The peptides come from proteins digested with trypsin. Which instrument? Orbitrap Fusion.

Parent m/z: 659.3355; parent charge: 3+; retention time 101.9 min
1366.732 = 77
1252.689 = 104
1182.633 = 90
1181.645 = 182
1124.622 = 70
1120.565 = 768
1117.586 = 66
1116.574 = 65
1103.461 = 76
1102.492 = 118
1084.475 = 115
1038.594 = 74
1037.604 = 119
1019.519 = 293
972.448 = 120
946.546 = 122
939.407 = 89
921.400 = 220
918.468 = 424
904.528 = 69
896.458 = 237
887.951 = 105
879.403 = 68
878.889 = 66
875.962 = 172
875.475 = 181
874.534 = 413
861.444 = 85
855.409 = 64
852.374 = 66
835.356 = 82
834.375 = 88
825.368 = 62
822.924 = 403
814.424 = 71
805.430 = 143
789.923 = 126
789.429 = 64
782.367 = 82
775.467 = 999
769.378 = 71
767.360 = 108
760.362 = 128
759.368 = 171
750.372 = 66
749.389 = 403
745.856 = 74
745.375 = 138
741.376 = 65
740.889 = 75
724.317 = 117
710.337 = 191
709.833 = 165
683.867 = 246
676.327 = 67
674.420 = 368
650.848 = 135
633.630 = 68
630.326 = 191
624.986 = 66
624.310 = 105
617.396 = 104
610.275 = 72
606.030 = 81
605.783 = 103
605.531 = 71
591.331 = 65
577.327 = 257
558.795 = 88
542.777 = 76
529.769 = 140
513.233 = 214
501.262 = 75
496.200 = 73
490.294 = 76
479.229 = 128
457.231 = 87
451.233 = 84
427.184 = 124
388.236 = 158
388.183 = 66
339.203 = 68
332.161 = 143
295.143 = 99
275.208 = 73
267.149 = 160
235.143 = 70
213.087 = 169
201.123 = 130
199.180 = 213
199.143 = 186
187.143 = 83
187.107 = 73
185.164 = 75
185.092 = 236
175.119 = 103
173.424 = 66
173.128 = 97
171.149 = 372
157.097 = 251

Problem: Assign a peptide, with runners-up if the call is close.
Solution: SPFFMNAGSYVTGTQLKK
Certainty: 0.99

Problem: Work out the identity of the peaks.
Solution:
* 775.467 = y7+
* 874.534 = y8+
* 749.389 = y14++
* 822.924 = y15++
* 674.420 = y6+
* 157.097 = a2+
* 683.867 = y13++
* 896.458 = y16++
* 185.092 = b2+
* 921.400 = b9-H2O+
* 630.326 = y17+++
* 1181.645 = y11+
* 267.149 = int FF-CO
* 388.236 = y7++
* 332.161 = b3+
* 201.123 = int VT
* 479.229 = b4+
* 1037.604 = y9+
* 724.317 = b6+
* 887.951 = y16-NH3++
* 617.396 = y5+
* 1252.689 = y12+
* 295.143 = int FF
* 173.128 = int VT-CO
* 939.407 = b9+
* 451.233 = a4+
* 1366.732 = y13+
* 275.208 = y2+
* 610.275 = b5+
* 1124.622 = y10+
* 852.374 = b8+
* 388.183 = int TGTQ
* 591.331 = y11++
Looks chimeric with: VVTTGGYYAFLK [z=2] - b2+ 199.143, y7+ 861.444, y8+ 918.468, y9+ 1019.519, y10+ 1120.565